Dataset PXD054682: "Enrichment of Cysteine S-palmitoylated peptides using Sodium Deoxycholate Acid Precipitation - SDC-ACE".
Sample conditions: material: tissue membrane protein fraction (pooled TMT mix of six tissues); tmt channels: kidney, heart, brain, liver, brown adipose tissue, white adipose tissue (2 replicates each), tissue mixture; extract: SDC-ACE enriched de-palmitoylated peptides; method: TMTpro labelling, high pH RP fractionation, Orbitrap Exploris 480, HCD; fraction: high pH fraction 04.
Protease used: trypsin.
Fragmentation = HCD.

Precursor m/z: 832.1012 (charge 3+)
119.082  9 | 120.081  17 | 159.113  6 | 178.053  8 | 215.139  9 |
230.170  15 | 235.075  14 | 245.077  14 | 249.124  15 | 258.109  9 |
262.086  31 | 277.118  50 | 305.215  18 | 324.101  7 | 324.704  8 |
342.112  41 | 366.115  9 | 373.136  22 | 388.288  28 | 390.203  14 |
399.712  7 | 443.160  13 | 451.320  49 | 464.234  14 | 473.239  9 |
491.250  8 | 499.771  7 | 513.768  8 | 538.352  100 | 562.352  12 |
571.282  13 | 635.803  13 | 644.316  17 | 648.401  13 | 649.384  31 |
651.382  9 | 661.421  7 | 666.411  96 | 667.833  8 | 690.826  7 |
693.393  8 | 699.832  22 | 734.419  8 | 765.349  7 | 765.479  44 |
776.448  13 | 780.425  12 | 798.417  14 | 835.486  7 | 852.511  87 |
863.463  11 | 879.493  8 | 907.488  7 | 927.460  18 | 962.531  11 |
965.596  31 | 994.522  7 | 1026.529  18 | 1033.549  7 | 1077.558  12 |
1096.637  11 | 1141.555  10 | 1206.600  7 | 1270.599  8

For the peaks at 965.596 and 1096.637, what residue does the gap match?
The gap is 131.041, which matches methionine (M), residue mass 131.040.

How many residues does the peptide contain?
A total of 16 residues.

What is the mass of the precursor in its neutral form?
The calculation (m/z − 1.00728) × 3 returns 2493.282 Da.

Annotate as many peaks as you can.
235.075 [b2]; 245.077 [int. DE]; 258.109 [int. EQ]; 305.215 [tag ion]; 324.704 [y3-18(2+)]; 366.115 [b3]; 373.136 [int. DEQ]; 399.712 [b4(2+)]; 451.320 [y1]; 464.234 [b5(2+)]; 513.768 [b6(2+)]; 538.352 [y2]; 562.352 [int. K(+304.21)E]; 571.282 [b7(2+)]; 635.803 [b8(2+)]; 648.401 [y3-18]; 649.384 [y3-17]; 651.382 [int. SMK(+304.21)]; 661.421 [int. K(+304.21)EV]; 666.411 [y3]; 690.826 [b9-18(2+)]; 693.393 [int. MK(+304.21)E]; 699.832 [b9(2+)]; 734.419 [b4-64]; 765.349 [b10(2+)]; 765.479 [y4]; 776.448 [int. K(+304.21)EVD]; 780.425 [int. SMK(+304.21)E]; 798.417 [b4]; 835.486 [y5-17]; 852.511 [y5]; 863.463 [b5-64]; 927.460 [b5]; 962.531 [b6-64]; 965.596 [y6]; 1026.529 [b6]; 1077.558 [b7-64]; 1096.637 [y7]; 1141.555 [b7]; 1206.600 [b8-64]; 1270.599 [b8]

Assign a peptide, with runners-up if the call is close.
M(+15.99)SMK(+304.21)EVDEQMLSVQSK(+304.21)
Estimated confidence: fairly confident, 95%

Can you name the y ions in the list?
y1, y2, y3, y4, y5, y6 and y7.